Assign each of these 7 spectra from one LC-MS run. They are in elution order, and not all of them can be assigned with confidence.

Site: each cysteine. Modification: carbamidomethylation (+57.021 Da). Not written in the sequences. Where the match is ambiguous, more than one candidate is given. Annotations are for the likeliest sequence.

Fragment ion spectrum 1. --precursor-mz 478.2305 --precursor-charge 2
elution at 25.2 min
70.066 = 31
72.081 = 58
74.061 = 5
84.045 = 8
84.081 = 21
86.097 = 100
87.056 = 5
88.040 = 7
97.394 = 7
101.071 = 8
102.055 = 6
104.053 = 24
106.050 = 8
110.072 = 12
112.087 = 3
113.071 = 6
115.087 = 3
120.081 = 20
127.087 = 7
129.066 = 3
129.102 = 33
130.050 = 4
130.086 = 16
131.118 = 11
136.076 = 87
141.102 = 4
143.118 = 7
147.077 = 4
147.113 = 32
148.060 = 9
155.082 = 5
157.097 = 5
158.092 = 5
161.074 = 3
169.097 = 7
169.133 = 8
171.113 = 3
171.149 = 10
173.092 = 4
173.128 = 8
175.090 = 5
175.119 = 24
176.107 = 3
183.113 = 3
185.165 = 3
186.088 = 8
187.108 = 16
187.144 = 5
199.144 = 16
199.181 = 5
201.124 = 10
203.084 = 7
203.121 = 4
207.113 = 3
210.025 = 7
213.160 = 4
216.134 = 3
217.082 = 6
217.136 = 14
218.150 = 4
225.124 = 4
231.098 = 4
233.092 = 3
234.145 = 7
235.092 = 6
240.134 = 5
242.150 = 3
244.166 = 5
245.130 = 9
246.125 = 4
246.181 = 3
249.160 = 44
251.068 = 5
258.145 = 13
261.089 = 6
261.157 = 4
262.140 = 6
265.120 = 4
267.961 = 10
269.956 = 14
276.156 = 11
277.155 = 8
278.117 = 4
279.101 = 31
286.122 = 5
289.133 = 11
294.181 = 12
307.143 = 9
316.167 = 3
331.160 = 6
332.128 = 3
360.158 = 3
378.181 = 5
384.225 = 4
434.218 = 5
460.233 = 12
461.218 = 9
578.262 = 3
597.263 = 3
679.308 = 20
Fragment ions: y_1 at 147.113 | y_2 at 307.143 | y_3 at 378.181 | y_5 at 578.262 | y_6 at 679.308 | b_2 at 277.155 | y_1-H2O at 129.102 | y_1-NH3 at 130.086 | y_2-H2O at 289.133 | a_2 at 249.160 | imm(T) at 74.061 | imm(E-H2O) at 84.045 | imm(K-NH3) at 84.081 | imm(L/I) at 86.097 | imm(E) at 102.055 | imm(Y) at 136.076
What it could be: {"YITAEACK": "65%", "YLTAEACK": "10%"}
The I/L forms fit the peaks equally well.

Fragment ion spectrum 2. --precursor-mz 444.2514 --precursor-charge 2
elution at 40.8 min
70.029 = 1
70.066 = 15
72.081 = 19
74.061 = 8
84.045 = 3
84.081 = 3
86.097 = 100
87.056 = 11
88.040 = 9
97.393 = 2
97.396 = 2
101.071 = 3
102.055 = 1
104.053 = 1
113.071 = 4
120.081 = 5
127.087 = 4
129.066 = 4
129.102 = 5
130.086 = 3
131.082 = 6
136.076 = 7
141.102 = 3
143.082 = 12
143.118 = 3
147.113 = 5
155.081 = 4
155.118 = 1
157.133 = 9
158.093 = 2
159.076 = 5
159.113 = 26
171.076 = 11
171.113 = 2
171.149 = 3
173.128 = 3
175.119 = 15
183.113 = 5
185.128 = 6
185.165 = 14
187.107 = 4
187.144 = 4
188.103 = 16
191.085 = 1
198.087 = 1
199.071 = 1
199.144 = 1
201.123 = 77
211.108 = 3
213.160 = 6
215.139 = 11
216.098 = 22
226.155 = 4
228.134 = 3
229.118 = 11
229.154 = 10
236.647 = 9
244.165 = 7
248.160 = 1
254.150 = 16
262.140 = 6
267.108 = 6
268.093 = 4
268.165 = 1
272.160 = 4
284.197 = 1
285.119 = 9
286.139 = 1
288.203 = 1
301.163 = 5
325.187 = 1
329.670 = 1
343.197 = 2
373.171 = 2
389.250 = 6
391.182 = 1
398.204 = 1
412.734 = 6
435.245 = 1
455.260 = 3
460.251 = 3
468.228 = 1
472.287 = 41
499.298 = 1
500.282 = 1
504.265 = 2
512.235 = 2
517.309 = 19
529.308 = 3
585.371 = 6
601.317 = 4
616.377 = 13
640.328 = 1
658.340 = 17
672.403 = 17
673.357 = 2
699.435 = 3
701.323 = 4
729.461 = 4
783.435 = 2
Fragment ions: y_1 at 175.119 | y_2 at 288.203 | y_4 at 472.287 | y_4++ at 236.647 | y_5 at 585.371 | y_6 at 672.403 | b_2 at 216.098 | y_1-NH3 at 158.093 | y_4-NH3 at 455.260 | y_4-NH3++ at 228.134 | b_2-H2O at 198.087 | b_2-NH3 at 199.071 | b_3-H2O at 285.119 | b_4-H2O at 398.204 | a_1 at 87.056 | a_2 at 188.103 | prec-H2O++ at 435.245 | imm(P) at 70.066 | imm(T) at 74.061 | imm(L/I) at 86.097
What it could be: {"NTSLPSLR": "75%"}
Likely also present: DLGPLEDK (2+, m/z 443.73): y_1 at 147.113 | b_2 at 229.118 | y_2 at 262.140 | b_3 at 286.139 | y_3 at 391.182 | y_4 at 504.265 | y_5 at 601.317 | y_6 at 658.340

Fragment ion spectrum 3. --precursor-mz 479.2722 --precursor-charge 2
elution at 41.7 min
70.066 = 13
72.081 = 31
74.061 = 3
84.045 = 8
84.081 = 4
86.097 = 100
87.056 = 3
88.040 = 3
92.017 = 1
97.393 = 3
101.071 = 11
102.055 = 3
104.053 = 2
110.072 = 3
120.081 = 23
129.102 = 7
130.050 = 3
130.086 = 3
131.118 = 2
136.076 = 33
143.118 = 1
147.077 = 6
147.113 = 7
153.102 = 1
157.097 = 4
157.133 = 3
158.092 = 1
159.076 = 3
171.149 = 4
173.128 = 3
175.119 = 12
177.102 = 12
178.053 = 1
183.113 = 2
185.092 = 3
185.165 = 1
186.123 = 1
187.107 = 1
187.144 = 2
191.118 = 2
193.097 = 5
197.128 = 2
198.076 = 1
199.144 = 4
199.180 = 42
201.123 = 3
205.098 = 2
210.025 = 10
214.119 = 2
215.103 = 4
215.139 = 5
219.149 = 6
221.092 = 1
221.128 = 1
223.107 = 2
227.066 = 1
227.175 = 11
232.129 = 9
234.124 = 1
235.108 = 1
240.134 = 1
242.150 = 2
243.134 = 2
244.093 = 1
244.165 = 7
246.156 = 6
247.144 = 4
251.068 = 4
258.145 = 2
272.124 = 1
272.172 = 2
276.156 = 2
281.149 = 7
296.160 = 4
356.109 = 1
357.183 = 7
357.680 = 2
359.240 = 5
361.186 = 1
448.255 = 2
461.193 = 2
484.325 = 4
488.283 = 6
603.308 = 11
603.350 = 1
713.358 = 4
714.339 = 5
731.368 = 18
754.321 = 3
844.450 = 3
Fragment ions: y_1 at 175.119 | y_2 at 246.156 | y_3 at 359.240 | y_4 at 488.283 | y_5 at 603.308 | y_6 at 731.368 | y_7 at 844.450 | b_2 at 227.175 | y_1-NH3 at 158.092 | y_6-H2O at 713.358 | y_6-NH3 at 714.339 | y_6-H2O++ at 357.183 | a_2 at 199.180 | int EL-CO at 215.139 | int LQ at 242.150 | int EL at 243.134 | int QD at 244.093 | imm(E-H2O) at 84.045 | imm(L/I) at 86.097 | imm(D) at 88.040 | imm(Q) at 101.071 | imm(E) at 102.055
What it could be: {"LLQDELAR": "98%"}
Molecular formula: C41H72N12O14 | Share of listed intensity explained: 47% | Bond coverage: 7 of 7

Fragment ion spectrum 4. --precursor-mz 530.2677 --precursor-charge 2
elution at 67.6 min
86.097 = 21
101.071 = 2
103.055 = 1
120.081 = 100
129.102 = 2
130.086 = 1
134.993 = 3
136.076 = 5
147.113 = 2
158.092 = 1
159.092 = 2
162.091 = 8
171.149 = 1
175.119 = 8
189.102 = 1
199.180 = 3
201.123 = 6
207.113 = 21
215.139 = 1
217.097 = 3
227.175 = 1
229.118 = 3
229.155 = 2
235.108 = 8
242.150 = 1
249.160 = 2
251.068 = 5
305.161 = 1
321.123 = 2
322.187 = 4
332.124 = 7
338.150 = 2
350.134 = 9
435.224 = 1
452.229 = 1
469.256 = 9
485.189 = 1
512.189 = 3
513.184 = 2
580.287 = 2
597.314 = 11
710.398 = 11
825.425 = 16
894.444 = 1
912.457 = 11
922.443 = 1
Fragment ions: y_1 at 175.119 | y_2 at 322.187 | y_3 at 469.256 | y_4 at 597.314 | y_5 at 710.398 | y_6 at 825.425 | y_7 at 912.457 | b_2 at 235.108 | b_3 at 350.134 | y_1-NH3 at 158.092 | y_2-NH3 at 305.161 | y_3-NH3 at 452.229 | y_4-NH3 at 580.287 | y_7-H2O at 894.444 | b_2-H2O at 217.097 | b_3-H2O at 332.124 | a_2 at 207.113 | int DL-CO at 201.123 | int DL at 229.118 | int LQ at 242.150 | imm(L/I) at 86.097 | imm(Q) at 101.071 | imm(F) at 120.081
What it could be: {"FSDLQFFR": "99%"}
Molecular formula: C51H70N12O13 | Share of listed intensity explained: 82% | Bond coverage: 7 of 7

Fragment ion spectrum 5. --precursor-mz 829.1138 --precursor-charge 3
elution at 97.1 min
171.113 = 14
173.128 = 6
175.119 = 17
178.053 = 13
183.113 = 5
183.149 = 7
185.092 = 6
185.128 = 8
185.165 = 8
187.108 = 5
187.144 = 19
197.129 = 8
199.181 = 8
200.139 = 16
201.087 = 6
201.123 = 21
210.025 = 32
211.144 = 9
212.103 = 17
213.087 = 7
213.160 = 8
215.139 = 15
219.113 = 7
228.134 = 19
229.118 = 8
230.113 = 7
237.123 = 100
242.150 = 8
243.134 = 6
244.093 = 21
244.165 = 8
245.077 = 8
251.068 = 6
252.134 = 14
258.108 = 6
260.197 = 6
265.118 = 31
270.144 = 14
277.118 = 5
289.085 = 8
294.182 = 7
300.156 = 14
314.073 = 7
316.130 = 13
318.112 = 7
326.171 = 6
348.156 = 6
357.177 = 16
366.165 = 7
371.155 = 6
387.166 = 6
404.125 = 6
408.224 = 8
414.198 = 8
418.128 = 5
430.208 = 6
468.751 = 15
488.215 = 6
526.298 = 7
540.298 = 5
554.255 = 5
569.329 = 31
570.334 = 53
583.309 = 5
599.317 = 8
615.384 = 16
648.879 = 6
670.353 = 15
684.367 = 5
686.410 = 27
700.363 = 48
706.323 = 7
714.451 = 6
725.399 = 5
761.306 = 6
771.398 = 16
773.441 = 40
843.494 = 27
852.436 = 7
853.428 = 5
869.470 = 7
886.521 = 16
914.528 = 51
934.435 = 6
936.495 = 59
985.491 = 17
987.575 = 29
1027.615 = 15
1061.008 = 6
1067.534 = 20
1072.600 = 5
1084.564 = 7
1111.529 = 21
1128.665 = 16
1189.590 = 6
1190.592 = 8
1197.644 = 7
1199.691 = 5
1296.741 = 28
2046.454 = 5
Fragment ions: none made
What it could be: none found

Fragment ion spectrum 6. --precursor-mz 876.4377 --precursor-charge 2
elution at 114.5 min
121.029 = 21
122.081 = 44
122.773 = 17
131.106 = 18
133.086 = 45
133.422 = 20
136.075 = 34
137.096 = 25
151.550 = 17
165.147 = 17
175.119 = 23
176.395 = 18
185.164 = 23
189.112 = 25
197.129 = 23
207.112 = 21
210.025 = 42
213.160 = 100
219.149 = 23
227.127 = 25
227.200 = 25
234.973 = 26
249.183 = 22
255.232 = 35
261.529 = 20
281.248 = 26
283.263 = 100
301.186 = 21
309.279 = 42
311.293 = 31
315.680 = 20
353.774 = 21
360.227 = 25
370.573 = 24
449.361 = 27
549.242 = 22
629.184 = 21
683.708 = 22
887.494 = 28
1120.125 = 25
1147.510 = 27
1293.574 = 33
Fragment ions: none made
What it could be: no confident match

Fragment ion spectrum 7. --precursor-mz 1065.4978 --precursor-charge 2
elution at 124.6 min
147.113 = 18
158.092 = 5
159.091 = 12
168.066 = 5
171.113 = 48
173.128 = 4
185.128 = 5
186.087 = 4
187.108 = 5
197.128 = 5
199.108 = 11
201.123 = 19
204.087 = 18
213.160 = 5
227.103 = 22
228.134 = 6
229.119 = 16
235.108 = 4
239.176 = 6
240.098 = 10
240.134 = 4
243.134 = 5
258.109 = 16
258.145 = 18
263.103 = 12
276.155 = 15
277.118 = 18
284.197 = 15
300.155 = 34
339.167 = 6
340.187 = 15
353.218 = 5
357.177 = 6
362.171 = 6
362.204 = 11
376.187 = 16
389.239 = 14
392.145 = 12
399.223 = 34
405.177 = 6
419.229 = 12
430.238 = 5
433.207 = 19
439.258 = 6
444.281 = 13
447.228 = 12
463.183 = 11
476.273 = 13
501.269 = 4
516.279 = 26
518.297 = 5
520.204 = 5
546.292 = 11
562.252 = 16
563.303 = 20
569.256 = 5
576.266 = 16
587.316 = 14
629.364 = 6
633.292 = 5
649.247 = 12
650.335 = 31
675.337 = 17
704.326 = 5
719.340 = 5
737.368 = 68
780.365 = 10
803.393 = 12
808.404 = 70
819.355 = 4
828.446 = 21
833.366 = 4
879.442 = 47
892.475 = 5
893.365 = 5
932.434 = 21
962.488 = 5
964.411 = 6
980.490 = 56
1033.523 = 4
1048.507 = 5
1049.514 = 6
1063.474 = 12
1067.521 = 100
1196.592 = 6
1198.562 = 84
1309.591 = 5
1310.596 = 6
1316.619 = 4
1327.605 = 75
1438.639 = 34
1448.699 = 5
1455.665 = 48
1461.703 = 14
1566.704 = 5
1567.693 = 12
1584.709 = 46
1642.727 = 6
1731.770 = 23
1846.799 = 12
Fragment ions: none made
What it could be: none found

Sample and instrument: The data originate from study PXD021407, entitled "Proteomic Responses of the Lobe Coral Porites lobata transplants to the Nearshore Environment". The sample under study is from Porites lobata. Sample conditions: material: coral fragment; extract: host S9 post-mitochondrial protein fraction, tryptic digest. Cleavage enzyme: trypsin. Instrument = Q Exactive; fragmentation = HCD.